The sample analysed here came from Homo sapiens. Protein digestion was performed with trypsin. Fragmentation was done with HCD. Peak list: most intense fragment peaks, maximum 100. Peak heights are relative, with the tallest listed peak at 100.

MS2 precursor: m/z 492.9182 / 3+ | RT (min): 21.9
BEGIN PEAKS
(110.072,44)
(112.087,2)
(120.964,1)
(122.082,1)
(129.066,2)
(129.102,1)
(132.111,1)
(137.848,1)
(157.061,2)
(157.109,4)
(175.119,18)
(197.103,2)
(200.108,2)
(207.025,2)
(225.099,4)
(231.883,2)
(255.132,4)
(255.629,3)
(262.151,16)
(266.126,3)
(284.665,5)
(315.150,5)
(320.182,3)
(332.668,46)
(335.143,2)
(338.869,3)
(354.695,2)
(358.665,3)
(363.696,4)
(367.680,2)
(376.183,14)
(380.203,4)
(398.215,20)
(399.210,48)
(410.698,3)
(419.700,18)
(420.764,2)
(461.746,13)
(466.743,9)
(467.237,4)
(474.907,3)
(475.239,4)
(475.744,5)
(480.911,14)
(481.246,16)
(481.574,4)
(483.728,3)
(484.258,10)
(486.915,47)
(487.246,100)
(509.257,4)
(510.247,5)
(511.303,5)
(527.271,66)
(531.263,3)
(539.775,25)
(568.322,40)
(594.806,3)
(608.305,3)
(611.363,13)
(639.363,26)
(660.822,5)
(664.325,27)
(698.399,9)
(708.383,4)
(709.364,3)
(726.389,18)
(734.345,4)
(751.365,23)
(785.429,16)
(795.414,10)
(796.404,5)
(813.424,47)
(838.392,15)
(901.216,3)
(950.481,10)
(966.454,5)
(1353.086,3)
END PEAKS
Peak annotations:
ion	m/z
y1	175.119
y2	262.151
y3	399.210
y3 2+	200.108
y4	527.271
y5	664.325
y5 2+	332.668
y6	751.365
y6 2+	376.183
y7	838.392
y7 2+	419.700
y9	966.454
y9 2+	483.728
y13 2+	660.822
b4	398.215
b5	511.303
b6	568.322
b6 2+	284.665
b7	639.363
b7 2+	320.182
b8	726.389
b8 2+	363.696
b9	813.424
b10	950.481
b10 2+	475.744
b11 2+	539.775
b12 2+	608.305
y1-H2O	157.109
y4-H2O	509.257
y4-NH3	510.247
y4-H2O 2+	255.132
y4-NH3 2+	255.629
y6-NH3	734.345
y7-H2O 2+	410.698
b2-NH3	197.103
b4-H2O	380.203
b8-H2O	708.383
b8-NH3	709.364
b8-H2O 2+	354.695
b9-H2O	795.414
b9-NH3	796.404
b10-H2O 2+	466.743
b10-NH3 2+	467.237
b11-NH3 2+	531.263
a7	611.363
a8	698.399
a9	785.429
p-H2O 3+	486.915
p-NH3 3+	487.246
internal GA	129.066
internal SH	225.099
internal HQ	266.126
imm(H)	110.072
imm(R-NH3)	112.087
Peptide: RGPSLGASSHQHSR
Assignment confidence: very high
Other candidates: -
Modifications: none | Precursor mass error: -0.9 ppm | Intensity explained: 89% | Species: Homo sapiens | Residues the ladder does not order: G2-S4